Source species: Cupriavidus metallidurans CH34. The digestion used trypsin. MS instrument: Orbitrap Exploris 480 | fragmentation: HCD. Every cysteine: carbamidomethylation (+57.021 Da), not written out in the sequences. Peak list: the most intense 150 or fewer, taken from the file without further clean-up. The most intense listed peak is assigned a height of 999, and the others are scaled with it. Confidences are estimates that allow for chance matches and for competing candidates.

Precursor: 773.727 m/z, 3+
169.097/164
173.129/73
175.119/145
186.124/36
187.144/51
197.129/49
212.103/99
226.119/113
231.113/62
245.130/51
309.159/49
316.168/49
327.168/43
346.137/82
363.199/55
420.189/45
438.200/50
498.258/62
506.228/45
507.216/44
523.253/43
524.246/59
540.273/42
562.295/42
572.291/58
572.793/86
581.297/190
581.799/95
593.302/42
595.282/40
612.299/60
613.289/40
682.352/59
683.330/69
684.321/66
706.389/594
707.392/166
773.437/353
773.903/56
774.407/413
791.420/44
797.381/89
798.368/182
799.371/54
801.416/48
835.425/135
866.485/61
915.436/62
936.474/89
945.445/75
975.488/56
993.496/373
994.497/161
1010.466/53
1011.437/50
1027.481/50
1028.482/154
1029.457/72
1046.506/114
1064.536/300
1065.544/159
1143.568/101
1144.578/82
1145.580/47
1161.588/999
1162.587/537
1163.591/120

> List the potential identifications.
NPNTLAADFTIPAGTEPFVSTR - firm, 99%

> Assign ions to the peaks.
1161.588 (y11) | 706.389 (y6) | 1162.587 (y11 isotope) | 993.496 (y9) | 1064.536 (y10) | 581.297 (y11²⁺) | 707.392 (y6 isotope) | 169.097 (int(PA)) | 994.497 (y9 isotope) | 1065.544 (y10 isotope) | 175.119 (y1) | 835.425 (y7) | 1163.591 (y11 2nd isotope) | 226.119 (int(PAG)) | 1143.568 (y11-H2O) | 212.103 (b2) | 581.799 (y11²⁺ isotope) | 797.381 (b8) | 936.474 (y8) | 1144.578 (y11-H2O isotope) | 682.352 (b7) | 572.291 (y11-H2O²⁺) | 975.488 (y9-H2O) | 363.199 (y3) | 245.130 (int(PF)) | 1027.481 (b10-H2O) | 1145.580 (y11-H2O 2nd isotope) | 327.168 (int(PAGT)) | 523.253 (b5-NH3) | 593.302 (b6-H2O) | 540.273 (b5)

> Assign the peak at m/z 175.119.
m/z: 175.119 | Ion: y1 | Description: the last residue (R), charge 1+

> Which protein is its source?
Sulfur oxidation protein (SoxY) (soxY, Q1LHT1), residues 95 to 116.